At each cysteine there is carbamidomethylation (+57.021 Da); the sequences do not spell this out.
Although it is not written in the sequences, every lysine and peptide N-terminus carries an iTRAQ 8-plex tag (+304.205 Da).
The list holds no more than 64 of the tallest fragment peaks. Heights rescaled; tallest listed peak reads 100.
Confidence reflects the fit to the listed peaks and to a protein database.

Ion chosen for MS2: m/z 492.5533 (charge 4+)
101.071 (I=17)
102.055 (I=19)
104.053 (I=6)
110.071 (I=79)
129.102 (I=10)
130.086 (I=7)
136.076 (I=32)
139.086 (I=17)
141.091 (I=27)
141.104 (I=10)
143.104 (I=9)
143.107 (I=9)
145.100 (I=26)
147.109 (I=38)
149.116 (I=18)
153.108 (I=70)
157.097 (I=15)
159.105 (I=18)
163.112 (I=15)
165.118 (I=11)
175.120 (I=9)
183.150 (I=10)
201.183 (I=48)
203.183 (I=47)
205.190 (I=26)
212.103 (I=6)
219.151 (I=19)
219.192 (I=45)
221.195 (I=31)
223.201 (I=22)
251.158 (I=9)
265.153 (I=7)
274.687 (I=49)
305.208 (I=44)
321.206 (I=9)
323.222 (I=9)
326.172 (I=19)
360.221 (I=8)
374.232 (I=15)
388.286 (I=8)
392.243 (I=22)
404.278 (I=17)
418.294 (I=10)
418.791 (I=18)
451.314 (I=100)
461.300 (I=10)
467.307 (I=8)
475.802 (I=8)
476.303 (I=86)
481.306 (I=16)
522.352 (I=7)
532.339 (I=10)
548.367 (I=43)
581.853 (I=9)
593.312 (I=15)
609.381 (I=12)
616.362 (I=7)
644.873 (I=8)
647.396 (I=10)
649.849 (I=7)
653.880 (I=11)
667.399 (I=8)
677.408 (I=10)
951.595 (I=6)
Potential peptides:
1. VKDPNSGLPK - 99%
Calculated monoisotopic mass: 1966.1979 Da
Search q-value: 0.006
Source protein: Drebrin like (DBNL, A0A452ETT7)
Residues: 69-78
Measured neutral mass: 1966.184 Da
Residues the ladder does not order: P4-N5, S6-G7
Peak assignments: y2++ (274.69); whole tag (305.21); b1+ (404.28); b2++ (418.79); y1+ (451.31); b3++ (476.30); y2+ (548.37); b5++ (581.85); b6-H2O++ (616.36); b7-H2O++ (644.87); b7++ (653.88); b3+ (951.60)

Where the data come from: Sampled organism(s): Capra hircus. Experimental condition: strain: Anhui white goat; material: ovary; itraq mix: prepubertal and pubertal ovaries. Cleavage enzyme: trypsin. Source instrument: Q Exactive HF.